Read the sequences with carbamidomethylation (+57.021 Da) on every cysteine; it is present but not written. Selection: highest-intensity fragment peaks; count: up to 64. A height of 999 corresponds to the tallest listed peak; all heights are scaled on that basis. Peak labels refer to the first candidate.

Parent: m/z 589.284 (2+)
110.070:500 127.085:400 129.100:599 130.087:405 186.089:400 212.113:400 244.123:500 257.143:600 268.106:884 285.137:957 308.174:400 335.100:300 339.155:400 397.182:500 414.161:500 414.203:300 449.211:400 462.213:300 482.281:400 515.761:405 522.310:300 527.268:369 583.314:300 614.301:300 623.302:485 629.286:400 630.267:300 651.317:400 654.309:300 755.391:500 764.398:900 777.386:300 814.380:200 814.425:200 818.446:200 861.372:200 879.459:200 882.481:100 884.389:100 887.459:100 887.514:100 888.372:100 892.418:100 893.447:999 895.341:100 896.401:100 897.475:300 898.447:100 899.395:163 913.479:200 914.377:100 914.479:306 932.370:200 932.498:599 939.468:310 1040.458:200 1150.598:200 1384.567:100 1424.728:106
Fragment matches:
651.317  y6
764.398  y7
893.447  y8
515.761  y9(2+)
285.137  b2
527.268  b4
861.372  b7
130.087  y1-17
914.377  b8-18
257.143  a2
110.070  imm. H
Top candidate: FHEICSSAVK
Confidence: confident, 99%
Modified residues: only the fixed ones | Molecular formula: C51H80N14O16S | Calculated monoisotopic mass: 1176.5597 Da | Explained intensity: 29% | Protein: ARL6 interacting reticulophagy regulator 1 (ARL6IP1, G1SPJ2) | Residues: 105-114 | Protein's organism: Oryctolagus cuniculus | Precursor neutral mass: 1176.553 Da | Order not fixed by the main ion series: C5-S7, A8-K10

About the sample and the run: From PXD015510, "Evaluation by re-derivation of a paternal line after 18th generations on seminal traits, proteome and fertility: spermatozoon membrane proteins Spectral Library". The sample material stems from Oryctolagus cuniculus cuniculus. The sample: strain: paternal line R; material: spermatozoa. Enzyme used for proteolysis: trypsin. Acquisition was done on TripleTOF 5600.